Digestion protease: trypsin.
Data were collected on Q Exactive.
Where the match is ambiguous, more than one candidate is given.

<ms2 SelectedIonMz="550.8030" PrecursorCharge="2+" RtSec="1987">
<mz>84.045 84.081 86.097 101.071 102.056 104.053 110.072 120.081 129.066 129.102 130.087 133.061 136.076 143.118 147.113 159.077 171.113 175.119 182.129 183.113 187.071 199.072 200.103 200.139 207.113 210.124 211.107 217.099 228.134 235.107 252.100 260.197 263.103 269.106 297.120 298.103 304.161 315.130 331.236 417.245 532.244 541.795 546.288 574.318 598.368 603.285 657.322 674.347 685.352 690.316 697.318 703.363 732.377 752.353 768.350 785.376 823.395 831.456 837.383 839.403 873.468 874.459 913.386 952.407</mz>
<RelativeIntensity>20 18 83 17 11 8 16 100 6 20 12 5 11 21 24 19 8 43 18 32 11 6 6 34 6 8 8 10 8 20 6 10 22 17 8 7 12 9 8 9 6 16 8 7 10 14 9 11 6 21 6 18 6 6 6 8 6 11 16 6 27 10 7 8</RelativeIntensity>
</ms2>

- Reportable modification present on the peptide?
  Nope.

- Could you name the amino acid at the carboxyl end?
  It is lysine (K).

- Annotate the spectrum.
  84.045 -> E-H2O immonium, 84.081 -> K-NH3 immonium, 86.097 -> L/I immonium, 101.071 -> a1, 102.056 -> E immonium, 129.102 -> y1-H2O, 130.087 -> y1-NH3, 147.113 -> y1, 200.139 -> a2, 210.124 -> b2-H2O, 211.107 -> b2-NH3, 228.134 -> b2, 260.197 -> y2, 297.120 -> internal NEA-H2O, 315.130 -> internal NEA, 331.236 -> y3, 541.795 -> parent-H2O²⁺, 574.318 -> y5, 685.352 -> y6-H2O, 703.363 -> y6, 752.353 -> b7-H2O, 823.395 -> b8-H2O, 873.468 -> y8

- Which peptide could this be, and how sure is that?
  QVGLENEALK (prob. 99%)

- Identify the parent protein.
  Kynurenine 3-monooxygenase (kmo, Q1DDU6), residues 66 to 75.

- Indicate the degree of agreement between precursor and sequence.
  The theoretical m/z is 550.8009, which gives an error of +3.7 ppm.

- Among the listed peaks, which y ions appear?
  y1, y2, y3, y5, y6 and y8.

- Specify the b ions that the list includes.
  b2.